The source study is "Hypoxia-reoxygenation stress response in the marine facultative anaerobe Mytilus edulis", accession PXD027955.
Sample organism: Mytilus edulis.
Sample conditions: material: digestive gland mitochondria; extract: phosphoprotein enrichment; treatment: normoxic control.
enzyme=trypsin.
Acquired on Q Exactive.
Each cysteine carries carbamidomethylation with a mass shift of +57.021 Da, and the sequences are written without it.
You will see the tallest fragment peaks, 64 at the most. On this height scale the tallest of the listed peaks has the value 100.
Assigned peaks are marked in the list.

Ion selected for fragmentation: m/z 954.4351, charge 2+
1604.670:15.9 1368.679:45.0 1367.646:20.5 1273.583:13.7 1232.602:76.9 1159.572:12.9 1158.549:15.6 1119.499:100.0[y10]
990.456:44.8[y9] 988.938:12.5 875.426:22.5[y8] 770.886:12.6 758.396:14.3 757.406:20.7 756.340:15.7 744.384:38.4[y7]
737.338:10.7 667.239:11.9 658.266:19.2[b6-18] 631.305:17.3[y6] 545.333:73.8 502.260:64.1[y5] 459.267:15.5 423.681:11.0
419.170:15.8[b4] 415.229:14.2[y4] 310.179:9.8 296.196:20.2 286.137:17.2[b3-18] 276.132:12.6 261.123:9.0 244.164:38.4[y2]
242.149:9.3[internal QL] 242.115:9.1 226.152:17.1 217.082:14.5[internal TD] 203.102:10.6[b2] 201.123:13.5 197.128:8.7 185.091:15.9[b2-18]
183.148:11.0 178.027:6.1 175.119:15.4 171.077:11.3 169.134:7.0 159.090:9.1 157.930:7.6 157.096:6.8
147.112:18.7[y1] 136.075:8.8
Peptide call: TTTDEQLEDMLESGNPK 99%
Modifications: none | Elemental formula: C77H126N20O34S | Theoretical neutral mass: 1906.8466 Da | Mass error: +4.7 ppm | Matched intensity: 44% | Bond coverage: 11 of 16 | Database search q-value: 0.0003 | Protein match: STX1A (MEDL_1266, A0A8S3PPB4) | Precursor neutral mass: 1906.856 Da | Residues whose order the peaks leave open: T3-D4, E5-L7, G14-N15